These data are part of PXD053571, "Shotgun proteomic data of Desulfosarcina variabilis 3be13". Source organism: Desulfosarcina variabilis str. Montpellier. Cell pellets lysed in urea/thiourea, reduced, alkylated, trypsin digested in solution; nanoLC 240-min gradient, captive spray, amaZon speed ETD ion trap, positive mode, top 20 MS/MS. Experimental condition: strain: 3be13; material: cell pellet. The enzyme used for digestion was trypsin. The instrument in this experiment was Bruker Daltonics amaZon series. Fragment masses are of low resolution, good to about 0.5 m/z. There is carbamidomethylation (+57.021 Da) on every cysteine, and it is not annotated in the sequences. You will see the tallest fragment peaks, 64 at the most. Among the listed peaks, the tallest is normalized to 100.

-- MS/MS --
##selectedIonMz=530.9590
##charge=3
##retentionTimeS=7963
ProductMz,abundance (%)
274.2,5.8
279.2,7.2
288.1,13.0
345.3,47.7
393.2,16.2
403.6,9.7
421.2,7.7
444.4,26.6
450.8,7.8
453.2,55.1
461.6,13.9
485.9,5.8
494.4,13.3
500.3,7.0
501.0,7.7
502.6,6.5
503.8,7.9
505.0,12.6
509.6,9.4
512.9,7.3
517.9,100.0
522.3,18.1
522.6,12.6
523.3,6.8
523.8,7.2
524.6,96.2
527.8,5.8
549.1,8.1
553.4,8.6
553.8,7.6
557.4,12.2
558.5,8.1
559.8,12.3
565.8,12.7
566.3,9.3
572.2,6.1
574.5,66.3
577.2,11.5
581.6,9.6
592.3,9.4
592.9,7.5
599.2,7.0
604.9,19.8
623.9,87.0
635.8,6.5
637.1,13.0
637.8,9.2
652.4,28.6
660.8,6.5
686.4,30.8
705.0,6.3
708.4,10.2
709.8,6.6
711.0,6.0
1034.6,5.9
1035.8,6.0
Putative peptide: GIIHVGDNVEIVGIR
Match probability: 0.99
Formula: C70H119N21O21 | Matched intensity: 54% | Bond coverage: 8 of 14 | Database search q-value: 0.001 | Observed mass: 1589.855 Da | Order taken from the database: G1-H4, V5-G6, D7-N8, I14-R15
Assignments: y5++ (279.2); y2 (288.1); y3 (345.3); y7++ or a4 (393.2); b8++ (403.6); b4 (421.2); y4 or b9-H2O++ (444.4); b9++ (453.2); b10++ (517.9); y5 (557.4); b11++ (574.5); b6 (577.2); b12++ (623.9); b13++ (652.4); y6 (686.4); b10 (1034.6)